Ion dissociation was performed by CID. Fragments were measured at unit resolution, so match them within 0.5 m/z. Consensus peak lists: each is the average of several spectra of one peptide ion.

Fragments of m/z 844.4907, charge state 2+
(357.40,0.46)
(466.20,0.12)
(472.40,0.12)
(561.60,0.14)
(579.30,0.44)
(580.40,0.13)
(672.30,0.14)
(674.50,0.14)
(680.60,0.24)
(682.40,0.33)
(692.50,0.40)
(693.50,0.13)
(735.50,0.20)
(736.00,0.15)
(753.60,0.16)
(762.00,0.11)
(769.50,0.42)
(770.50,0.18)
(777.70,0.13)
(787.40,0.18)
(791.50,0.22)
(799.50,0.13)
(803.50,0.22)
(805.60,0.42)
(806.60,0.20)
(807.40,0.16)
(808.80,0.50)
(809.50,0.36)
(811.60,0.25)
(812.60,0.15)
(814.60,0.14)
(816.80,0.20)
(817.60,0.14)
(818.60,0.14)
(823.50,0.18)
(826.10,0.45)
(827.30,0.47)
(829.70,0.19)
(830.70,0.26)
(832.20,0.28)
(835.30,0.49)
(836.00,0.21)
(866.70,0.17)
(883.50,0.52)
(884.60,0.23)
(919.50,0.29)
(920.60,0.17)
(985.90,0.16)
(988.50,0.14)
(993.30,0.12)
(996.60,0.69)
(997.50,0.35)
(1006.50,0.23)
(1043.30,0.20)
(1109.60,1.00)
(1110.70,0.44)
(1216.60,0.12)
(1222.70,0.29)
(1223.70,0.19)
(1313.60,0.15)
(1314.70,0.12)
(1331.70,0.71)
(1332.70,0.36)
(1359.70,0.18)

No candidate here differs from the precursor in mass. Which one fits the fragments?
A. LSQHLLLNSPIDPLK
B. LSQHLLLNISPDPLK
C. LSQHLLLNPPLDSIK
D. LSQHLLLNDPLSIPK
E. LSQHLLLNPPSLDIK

LSQHLLLNSPIDPLK, candidate A. Matched b and y ion counts: 18 for A, 16 for B, 13 for C, 14 for D and 14 for E.

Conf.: firm, 99%
What each peak is: 357.40: y(3)+, 472.40: y(4)+, 682.40: y(6)+, 769.50: y(7)+, 883.50: y(8)+, 996.60: y(9)+, 1109.60: y(10)+, 1222.70: y(11)+, 1359.70: y(12)+, 680.60: y(12)++, 466.20: b(4)+, 579.30: b(5)+, 692.50: b(6)+, 805.60: b(7)+, 919.50: b(8)+, 1006.50: b(9)+, 1216.60: b(11)+, 1331.70: b(12)+, 787.40: b(7)-H2O+, 988.50: b(9)-H2O+, 835.30: precursor-H2O++, 580.40: b(5)+ isotope, 693.50: b(6)+ isotope, 770.50: y(7)+ isotope, 806.60: b(7)+ isotope, 884.60: y(8)+ isotope, 920.60: b(8)+ isotope, 997.50: y(9)+ isotope, 1110.70: y(10)+ isotope, 1223.70: y(11)+ isotope, 1332.70: b(12)+ isotope